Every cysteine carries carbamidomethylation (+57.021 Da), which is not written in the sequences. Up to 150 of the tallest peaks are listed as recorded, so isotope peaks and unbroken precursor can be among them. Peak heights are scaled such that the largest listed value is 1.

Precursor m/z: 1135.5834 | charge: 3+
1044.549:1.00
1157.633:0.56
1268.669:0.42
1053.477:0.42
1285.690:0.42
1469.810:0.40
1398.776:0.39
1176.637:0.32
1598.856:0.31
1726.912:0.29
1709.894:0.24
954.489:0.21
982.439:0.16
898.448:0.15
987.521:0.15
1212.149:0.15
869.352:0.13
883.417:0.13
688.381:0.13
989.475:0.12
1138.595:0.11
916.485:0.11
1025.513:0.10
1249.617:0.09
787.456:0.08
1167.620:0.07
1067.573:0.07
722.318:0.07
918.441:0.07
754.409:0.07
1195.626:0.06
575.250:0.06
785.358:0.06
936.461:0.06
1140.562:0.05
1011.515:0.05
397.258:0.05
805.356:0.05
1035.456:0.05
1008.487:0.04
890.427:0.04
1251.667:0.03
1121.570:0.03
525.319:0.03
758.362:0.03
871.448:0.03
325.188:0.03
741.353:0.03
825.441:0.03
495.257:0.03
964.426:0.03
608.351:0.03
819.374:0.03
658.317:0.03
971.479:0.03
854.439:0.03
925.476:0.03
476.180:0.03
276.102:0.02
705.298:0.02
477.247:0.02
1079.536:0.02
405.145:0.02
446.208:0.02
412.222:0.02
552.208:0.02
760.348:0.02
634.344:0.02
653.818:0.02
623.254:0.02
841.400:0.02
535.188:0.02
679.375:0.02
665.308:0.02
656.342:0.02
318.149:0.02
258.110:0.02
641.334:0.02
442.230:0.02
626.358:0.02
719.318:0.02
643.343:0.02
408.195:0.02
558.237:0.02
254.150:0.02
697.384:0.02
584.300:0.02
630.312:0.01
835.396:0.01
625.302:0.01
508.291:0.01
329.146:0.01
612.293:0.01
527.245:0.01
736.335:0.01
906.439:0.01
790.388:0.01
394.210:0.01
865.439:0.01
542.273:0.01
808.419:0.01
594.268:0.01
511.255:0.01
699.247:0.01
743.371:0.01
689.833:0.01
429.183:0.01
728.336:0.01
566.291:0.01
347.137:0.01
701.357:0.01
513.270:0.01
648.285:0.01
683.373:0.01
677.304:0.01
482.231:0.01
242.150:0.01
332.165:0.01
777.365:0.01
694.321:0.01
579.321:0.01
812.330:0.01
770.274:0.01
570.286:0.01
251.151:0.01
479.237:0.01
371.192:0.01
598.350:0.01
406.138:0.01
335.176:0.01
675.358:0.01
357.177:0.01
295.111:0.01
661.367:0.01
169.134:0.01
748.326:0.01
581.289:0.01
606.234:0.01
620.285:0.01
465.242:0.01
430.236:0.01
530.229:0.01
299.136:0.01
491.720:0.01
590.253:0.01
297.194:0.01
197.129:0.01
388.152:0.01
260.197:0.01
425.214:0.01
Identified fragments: y2 at 260.197 | y3 at 397.258 | y4 at 525.319 | y5 at 688.381 | y6 at 787.456 | y7 at 916.485 | y8 at 987.521 | y9 at 1044.549 | y10 at 1157.633 | y10++ at 579.321 | y11 at 1285.690 | y11++ at 643.343 | y12 at 1398.776 | y13 at 1469.810 | y14 at 1598.856 | y15 at 1726.912 | y22++ at 1176.637 | y23++ at 1212.149 | b3 at 318.149 | b4 at 446.208 | b5 at 575.250 | b6 at 722.318 | b7 at 869.352 | b8 at 982.439 | b9 at 1053.477 | y4-NH3 at 508.291 | y11-H2O++ at 634.344 | y15-NH3 at 1709.894 | y22-H2O++ at 1167.620 | b3-CH4SO at 254.150 | b4-NH3 at 429.183 | b5-CH4SO at 511.255 | b6-CH4SO at 658.317 | b6-NH3 at 705.298 | b7-CH4SO at 805.356 | b8-CH4SO at 918.441 | b8-H2O at 964.426 | b9-CH4SO at 989.475 | b9-H2O at 1035.456 | a6 at 694.321 | PV-CO internal at 169.134 | PV internal at 197.129 | IQ internal at 242.150 | HL internal at 251.151 | QE internal at 258.110 | M(ox)Q internal at 276.102 | FM(ox) internal at 295.111 | APVG internal at 325.188 | QEA internal at 329.146 | M(ox)IA internal at 332.165 | AM(ox)Q internal at 347.137 | GAEV internal at 357.177 | IQE internal at 371.192 | M(ox)QE internal at 405.145 | FM(ox)I internal at 408.195 | PVGAS internal at 412.222 | IQEA internal at 442.230 | AM(ox)QE internal at 476.180 | PVGAST internal at 513.270 | YQHL internal at 542.273
Potential peptides:
- VAM(ox)QEFM(ox)IAPVGASTIQEAIQIGAEVYQHLK (99%)
Modifications: oxidation on M3 and oxidation on M7; Elemental formula: C151H242N38O47S2; Theoretical neutral mass: 3403.7156 Da; Explained intensity: 69%; Backbone bonds with an ion: 21 of 30; Protein: Enolase 2 (ENO2, Q9BPL7); Location: 170-200; Species: Toxoplasma gondii; Order not fixed by the main ion series: V1-M3, P10-I16, L30-K31

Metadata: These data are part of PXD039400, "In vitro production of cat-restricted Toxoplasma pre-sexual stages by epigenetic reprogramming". Species in the dataset: Homo sapiens and Toxoplasma gondii RH. The sample: strain: RH AP2XII-1 mAID / AP2XI-2 mAID; material: infected human foreskin fibroblast cells; genotype: AP2XII-1 and AP2XI-2 conditional double knockdown (auxin-inducible degron); treatment: indole-3-acetic acid (AP2 depletion); time: 48 h; medium: DMEM with 10% fetal bovine serum. Protein cleavage by trypsin. Instrument = Q Exactive HF.